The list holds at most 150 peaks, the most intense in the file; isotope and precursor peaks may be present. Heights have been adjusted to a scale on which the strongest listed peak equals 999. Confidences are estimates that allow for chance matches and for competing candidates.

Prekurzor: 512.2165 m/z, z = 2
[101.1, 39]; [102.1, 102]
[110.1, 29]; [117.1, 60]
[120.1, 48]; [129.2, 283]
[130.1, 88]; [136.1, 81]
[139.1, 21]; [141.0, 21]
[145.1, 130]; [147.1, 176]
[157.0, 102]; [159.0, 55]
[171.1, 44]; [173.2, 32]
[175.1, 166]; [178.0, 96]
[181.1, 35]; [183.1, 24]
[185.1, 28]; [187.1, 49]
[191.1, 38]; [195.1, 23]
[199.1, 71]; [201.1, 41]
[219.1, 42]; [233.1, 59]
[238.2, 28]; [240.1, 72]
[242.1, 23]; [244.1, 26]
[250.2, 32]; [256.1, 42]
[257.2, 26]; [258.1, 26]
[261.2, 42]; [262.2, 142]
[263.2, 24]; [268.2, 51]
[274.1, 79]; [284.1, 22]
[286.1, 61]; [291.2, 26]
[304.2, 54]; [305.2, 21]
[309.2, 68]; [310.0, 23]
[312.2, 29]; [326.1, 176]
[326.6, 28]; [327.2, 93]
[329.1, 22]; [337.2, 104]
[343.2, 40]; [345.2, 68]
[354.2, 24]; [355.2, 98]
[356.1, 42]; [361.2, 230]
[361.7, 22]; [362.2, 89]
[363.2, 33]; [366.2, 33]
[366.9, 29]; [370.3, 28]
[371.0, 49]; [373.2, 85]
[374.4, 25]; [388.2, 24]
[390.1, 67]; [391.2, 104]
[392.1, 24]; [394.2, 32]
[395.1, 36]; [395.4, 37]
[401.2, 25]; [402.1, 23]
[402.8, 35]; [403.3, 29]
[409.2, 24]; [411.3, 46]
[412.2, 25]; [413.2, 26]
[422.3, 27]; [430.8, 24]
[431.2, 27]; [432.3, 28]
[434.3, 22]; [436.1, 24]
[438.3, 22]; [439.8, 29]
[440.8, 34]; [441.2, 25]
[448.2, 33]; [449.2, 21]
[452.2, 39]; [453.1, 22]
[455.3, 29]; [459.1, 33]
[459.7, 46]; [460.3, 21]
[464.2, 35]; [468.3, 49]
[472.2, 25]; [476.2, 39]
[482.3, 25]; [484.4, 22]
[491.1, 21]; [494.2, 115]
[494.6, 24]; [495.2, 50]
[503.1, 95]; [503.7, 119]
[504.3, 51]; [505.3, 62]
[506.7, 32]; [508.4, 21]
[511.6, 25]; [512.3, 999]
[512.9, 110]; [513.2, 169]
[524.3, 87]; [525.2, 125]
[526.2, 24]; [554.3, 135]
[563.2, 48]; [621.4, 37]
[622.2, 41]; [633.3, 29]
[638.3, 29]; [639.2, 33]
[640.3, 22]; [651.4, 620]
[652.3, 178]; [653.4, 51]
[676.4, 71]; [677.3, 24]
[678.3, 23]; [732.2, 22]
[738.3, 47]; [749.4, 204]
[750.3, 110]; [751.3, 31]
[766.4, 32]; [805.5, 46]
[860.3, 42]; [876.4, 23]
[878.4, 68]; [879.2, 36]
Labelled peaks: 129.2: y1-H2O, 136.1: immonium Y, 147.1: y1, 171.1: a2, 181.1: b2-H2O, 199.1: b2, 262.2: y2, 268.2: b3-H2O, 286.1: b3, 326.1: y5++, 355.2: b4-H2O, 373.2: b4 or y3-H2O, 391.2: y3, 392.1: y3 iso1, 452.2: b5-H2O, 503.1: p-H2O++, 554.3: y4, 651.4: y5, 652.3: y5 iso1, 860.3: b8-NH3
Top hit: (-17.03)-QSSSPYEDK
Posterior probability: 99%
Close rivals: none close
Mods: cyclisation to pyroglutamate on the N-terminus; Formula: C43H62N10O19; Calculated monoisotopic mass: 1022.4193 Da; Precursor mass error: -0.8 ppm; Bond coverage: 7 of 8; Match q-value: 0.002; Organism: Mus musculus; Order not shown by the fragments: Q1-S2

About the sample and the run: The sample analysed here came from Mus musculus. Conditions of this sample: strain: embryonic stem cells; material: nuclear extract; genotype: FLAG-BMAL1 expressing; treatment: anti-FLAG immunoprecipitation; extract: anti-FLAG pull-down, on-bead tryptic digest. Peptides were produced with trypsin as the protease. Acquisition details: instrument LTQ Orbitrap, fragmentation HCD. Low-resolution MS/MS; allow 0.5 m/z on fragment masses.